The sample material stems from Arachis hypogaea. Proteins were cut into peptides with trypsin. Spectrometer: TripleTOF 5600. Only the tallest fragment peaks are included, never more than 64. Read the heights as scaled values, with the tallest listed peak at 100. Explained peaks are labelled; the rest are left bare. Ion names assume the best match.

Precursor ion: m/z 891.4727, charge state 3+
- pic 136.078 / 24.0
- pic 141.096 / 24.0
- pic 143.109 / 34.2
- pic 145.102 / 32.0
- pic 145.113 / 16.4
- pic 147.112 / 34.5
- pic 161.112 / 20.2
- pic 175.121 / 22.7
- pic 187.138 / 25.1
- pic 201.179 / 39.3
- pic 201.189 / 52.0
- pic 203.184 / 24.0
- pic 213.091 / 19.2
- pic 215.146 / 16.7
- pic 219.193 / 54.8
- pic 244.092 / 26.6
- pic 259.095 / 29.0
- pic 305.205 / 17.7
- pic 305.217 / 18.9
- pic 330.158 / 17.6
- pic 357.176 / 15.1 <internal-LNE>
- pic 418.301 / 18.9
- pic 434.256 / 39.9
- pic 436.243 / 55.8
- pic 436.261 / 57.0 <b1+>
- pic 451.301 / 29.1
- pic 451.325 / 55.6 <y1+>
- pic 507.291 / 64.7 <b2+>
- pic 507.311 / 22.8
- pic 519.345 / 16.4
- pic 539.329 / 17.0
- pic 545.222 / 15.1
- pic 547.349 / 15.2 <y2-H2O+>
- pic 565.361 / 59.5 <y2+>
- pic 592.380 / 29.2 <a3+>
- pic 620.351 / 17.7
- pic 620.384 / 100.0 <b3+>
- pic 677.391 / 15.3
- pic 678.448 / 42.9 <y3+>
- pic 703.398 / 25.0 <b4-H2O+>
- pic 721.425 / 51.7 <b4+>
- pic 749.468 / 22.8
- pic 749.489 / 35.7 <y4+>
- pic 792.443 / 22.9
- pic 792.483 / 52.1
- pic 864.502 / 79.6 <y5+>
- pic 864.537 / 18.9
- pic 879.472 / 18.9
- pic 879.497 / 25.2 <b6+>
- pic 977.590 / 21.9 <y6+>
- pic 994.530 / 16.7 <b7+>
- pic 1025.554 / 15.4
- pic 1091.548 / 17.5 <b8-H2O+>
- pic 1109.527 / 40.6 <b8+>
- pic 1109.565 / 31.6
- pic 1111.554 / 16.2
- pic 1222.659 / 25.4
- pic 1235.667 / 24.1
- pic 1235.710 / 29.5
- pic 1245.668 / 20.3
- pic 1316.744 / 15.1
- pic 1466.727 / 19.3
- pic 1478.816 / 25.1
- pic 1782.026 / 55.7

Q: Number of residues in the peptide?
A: Number of residues: 19.

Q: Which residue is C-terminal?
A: That is lysine (K).

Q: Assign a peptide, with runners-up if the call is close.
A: [iTRAQ8plex]-MAITASN[Deamidated]DLNEETIDALNK[iTRAQ8plex]
Estimated probability: 0.95

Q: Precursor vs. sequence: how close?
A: Calculation gives m/z 891.4685, hence an error of +4.7 ppm.

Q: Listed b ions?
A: b1, b2, b3, b4, b6, b7 and b8.